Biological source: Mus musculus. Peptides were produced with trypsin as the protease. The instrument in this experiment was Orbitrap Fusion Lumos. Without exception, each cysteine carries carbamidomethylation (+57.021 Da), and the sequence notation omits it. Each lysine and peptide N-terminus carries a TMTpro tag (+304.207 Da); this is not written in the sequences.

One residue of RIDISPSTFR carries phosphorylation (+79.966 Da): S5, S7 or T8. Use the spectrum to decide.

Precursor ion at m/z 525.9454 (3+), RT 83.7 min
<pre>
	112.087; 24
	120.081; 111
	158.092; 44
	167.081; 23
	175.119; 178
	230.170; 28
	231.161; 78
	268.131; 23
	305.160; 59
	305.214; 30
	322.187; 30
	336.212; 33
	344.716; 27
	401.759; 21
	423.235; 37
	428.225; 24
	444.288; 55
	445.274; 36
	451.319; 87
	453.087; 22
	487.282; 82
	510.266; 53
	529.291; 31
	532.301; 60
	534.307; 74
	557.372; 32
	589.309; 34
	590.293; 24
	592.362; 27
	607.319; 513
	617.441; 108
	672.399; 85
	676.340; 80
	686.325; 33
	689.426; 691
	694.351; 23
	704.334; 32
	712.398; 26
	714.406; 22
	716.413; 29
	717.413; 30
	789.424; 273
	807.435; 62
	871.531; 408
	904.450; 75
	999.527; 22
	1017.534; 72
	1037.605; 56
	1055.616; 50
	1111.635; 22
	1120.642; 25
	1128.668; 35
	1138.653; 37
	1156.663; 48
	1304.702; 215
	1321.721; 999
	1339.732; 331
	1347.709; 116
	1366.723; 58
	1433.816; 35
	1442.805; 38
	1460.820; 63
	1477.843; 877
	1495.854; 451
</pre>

For y4 at 510.266 and y5 at 607.319, S5 gives a match and placement on S7 gives none. Modification at S5 explains y3 at 423.235, y4 at 510.266 and y5 at 607.319; modification at T8 does not. With the modification at S5, the peptide reads RIDIS[Phospho]PSTFR.

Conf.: high
Matched peaks: 175.119 is y1 | 322.187 is y2 | 423.235 is y3 | 510.266 is y4 | 607.319 is y5 | 231.161 is b1^2 | 689.426 is b3 | 401.759 is b4^2 | 158.092 is y1-NH3 | 305.160 is y2-NH3 | 589.309 is y5-H2O | 590.293 is y5-NH3 | 676.340 is y6-H3PO4 | 789.424 is y7-H3PO4 | 904.450 is y8-H3PO4 | 1017.534 is y9-H3PO4 | 557.372 is b2-NH3 | 672.399 is b3-NH3 | 336.212 is b3-H2O^2 | 871.531 is b5-H3PO4 | 1055.616 is b7-H3PO4 | 1156.663 is b8-H3PO4 | 112.087 is imm. R-NH3 | 120.081 is imm. F | 305.214 is whole tag